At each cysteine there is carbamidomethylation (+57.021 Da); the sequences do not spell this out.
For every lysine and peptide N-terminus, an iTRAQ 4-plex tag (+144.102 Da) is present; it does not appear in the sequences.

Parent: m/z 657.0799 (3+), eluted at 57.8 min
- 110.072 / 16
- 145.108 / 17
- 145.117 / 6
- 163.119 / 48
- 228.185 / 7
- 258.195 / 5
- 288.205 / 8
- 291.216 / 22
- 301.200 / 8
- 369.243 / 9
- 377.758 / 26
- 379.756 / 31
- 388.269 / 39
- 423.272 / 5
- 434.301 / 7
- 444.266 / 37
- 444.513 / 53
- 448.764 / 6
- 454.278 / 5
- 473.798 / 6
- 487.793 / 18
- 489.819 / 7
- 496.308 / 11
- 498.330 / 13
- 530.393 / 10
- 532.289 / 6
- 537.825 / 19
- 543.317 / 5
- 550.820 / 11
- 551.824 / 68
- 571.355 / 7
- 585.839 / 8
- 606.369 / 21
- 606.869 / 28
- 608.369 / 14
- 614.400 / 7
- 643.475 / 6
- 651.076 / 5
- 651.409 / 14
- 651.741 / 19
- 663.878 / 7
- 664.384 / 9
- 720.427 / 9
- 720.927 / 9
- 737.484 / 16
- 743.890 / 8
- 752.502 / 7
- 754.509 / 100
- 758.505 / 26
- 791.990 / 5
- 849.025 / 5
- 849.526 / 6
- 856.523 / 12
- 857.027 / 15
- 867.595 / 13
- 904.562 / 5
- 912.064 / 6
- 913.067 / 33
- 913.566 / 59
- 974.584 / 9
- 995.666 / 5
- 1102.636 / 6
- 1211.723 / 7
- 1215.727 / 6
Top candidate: LKLDSEQLPLRPK
Estimated confidence: high, 99%
Close rivals: none
Modifications: only the fixed ones | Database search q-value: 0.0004 | Taxon: Homo sapiens | Measured neutral mass: 1968.218 Da | Order not shown by the fragments: P9-R11
Ion assignments:
b1	258.20
y1	291.22
y5-NH3++	369.24
y5++	377.76
b4++	379.76
y2	388.27
b5++	423.27
y6++	434.30
b6++	487.79
y7-NH3++	489.82
y7++	498.33
b2	530.39
b7++	551.82
y12+++	571.36
y9++	606.37
y9++ iso1	606.87
b8++	608.37
b3	643.48
precursor-H2O+++	651.08
precursor-NH3+++	651.41
precursor-NH3+++ iso1	651.74
y10++	663.88
y10++ iso1	664.38
y11++	720.43
y11++ iso1	720.93
y5-NH3	737.48
y5	754.51
b4	758.51
y12++	856.52
y12++ iso1	857.03
y6	867.60
b6	974.58
b7	1102.64
y9	1211.72
b8	1215.73

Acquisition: The sample was obtained from Homo sapiens. Sample conditions: strain: HCT116; material: cells; health: colorectal cancer; itraq mix: metastatic clone (116, 117) vs non-metastatic parent clone (114, 115). Protein cleavage by trypsin. Acquisition was done on LTQ Orbitrap Velos.